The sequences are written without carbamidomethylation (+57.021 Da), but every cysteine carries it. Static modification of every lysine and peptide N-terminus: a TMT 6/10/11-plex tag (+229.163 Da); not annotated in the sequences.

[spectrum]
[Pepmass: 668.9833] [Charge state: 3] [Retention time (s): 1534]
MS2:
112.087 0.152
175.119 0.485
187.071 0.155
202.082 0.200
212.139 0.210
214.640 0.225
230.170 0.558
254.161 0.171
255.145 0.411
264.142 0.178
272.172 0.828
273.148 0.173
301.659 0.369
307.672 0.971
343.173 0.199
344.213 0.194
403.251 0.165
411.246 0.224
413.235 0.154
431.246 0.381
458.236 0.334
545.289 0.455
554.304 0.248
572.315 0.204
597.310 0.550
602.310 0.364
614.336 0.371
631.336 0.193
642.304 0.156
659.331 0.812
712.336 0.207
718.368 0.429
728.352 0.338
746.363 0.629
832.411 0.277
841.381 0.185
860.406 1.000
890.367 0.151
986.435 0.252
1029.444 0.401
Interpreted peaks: {"860.406": "b8", "307.672": "y5 2+", "272.172": "y2", "659.331": "b6", "746.363": "b7", "230.170": "whole tag", "597.310": "y5-NH3", "175.119": "y1", "545.289": "b4", "718.368": "a7", "255.145": "y2-NH3", "1029.444": "y9-NH3", "431.246": "b3", "614.336": "y5", "602.310": "b5", "728.352": "b7-H2O", "832.411": "a8", "214.640": "y3 2+", "411.246": "y3-NH3", "712.336": "y6-NH3", "202.082": "SN internal", "343.173": "GER internal", "344.213": "b2", "631.336": "a6", "841.381": "y7-NH3", "254.161": "y2-H2O", "403.251": "a3", "642.304": "b6-NH3", "187.071": "GE internal", "413.235": "b3-H2O", "112.087": "imm(R-NH3)"}
Call: GGSNGGSNVGMEDGERPR
How sure: 99%
Mods: only the fixed ones; Calculated mass: 2003.9282 Da; Precursor mass error: -0.1 ppm; Intensity explained: 85%; Bonds covered: 11 of 17; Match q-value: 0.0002; Protein match: Protein PRRC2A (PRRC2A, P48634); Location: 1224-1241; Precursor neutral mass: 2003.928 Da; Stretches of unproven order: G1-G2, V9-D13, G14-E15

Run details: Species in the dataset: Homo sapiens and Mus musculus. Conditions of this sample: material: patient-derived xenograft tumor; clinical group: ER-positive breast cancer; fraction: 05. enzyme=trypsin. Acquired on LTQ Orbitrap with HCD.